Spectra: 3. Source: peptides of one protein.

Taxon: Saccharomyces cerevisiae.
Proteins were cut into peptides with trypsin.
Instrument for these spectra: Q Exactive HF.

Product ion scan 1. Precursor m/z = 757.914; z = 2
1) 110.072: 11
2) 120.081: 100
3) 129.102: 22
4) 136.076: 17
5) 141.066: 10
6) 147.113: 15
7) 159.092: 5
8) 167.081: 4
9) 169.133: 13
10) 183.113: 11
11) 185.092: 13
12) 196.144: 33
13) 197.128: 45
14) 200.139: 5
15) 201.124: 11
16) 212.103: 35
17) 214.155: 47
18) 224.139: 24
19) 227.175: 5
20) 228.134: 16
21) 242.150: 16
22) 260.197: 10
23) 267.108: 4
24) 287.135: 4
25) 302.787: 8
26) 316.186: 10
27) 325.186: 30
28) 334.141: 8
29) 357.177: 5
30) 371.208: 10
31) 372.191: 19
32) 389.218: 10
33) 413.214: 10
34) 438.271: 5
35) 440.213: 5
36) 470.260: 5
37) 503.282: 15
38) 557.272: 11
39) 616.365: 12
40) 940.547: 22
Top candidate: QLFADPNLIENLK (near certain)
Identified fragments:
| m/z | ion |
|---|---|
| 120.081 | imm(F) |
| 129.102 | y1-H2O |
| 147.113 | y1 |
| 200.139 | internal-NL-CO |
| 212.103 | internal-PN |
| 214.155 | a2 |
| 224.139 | b2-H2O |
| 227.175 | internal-LI |
| 228.134 | internal-NL |
| 242.150 | b2 |
| 260.197 | y2 |
| 325.186 | internal-PNL |
| 334.141 | internal-FAD |
| 357.177 | internal-IEN |
| 371.208 | b3-H2O |
| 372.191 | b3-NH3 |
| 389.218 | b3 |
| 438.271 | internal-PNLI |
| 440.213 | internal-DPNL |
| 470.260 | internal-NLIE |
| 503.282 | y4 |
| 557.272 | b5-H2O |
| 616.365 | y5 |
| 940.547 | y8 |

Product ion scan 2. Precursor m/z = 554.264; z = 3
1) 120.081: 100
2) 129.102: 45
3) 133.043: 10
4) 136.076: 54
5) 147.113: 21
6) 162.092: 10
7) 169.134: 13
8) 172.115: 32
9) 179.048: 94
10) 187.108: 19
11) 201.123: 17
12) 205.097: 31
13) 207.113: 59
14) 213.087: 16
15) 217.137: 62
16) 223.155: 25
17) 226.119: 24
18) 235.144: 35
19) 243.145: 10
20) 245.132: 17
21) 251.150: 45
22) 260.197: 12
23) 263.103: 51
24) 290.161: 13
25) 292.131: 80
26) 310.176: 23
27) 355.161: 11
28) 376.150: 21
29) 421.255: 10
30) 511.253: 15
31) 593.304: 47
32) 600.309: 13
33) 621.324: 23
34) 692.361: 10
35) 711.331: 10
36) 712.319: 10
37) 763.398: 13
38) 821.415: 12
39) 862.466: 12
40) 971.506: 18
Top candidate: HLGLGDLDEAESNYK (near certain)
Identified fragments:
| m/z | ion |
|---|---|
| 129.102 | y1-H2O |
| 136.076 | imm(Y) |
| 147.113 | y1 |
| 223.155 | a2 |
| 251.150 | b2 |
| 290.161 | b3-H2O |
| 310.176 | y2 |
| 421.255 | b4 |
| 511.253 | y4 |
| 593.304 | b6 |
| 711.331 | y6 |
| 821.415 | b8 |

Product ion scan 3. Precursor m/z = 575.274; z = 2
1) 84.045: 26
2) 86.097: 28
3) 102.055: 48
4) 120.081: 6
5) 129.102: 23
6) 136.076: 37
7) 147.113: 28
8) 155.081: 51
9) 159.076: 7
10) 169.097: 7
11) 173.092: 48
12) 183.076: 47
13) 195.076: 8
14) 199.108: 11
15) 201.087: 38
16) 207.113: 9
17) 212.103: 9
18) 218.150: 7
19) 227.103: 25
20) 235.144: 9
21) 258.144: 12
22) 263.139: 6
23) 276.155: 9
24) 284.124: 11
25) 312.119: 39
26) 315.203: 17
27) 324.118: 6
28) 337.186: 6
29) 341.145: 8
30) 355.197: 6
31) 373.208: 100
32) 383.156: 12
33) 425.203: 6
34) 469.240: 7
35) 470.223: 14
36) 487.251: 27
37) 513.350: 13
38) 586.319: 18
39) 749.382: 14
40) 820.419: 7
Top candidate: EAEAYVNPEK (near certain)
Identified fragments:
| m/z | ion |
|---|---|
| 84.045 | imm(E-H2O) |
| 102.055 | a1 |
| 129.102 | y1-H2O |
| 136.076 | imm(Y) |
| 147.113 | y1 |
| 173.092 | a2 |
| 183.076 | b2-H2O |
| 199.108 | internal-PE-CO |
| 201.087 | b2 |
| 212.103 | internal-NP |
| 227.103 | internal-PE |
| 235.144 | internal-YV-CO |
| 258.144 | y2-H2O |
| 263.139 | internal-YV |
| 276.155 | y2 |
| 312.119 | b3-H2O |
| 341.145 | internal-NPE |
| 355.197 | y3-H2O |
| 373.208 | y3 |
| 383.156 | b4-H2O |
| 469.240 | y4-H2O |
| 470.223 | y4-NH3 |
| 487.251 | y4 |
| 586.319 | y5 |
| 749.382 | y6 |
| 820.419 | y7 |

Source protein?
Heat shock protein STI1 (STI1, P15705).

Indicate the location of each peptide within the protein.
HLGLGDLDEAESNYK (84-98), QLFADPNLIENLK (134-146), EAEAYVNPEK (386-395).

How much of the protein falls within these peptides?
Of the 589 residues in the protein, the peptides cover 38, or 6%.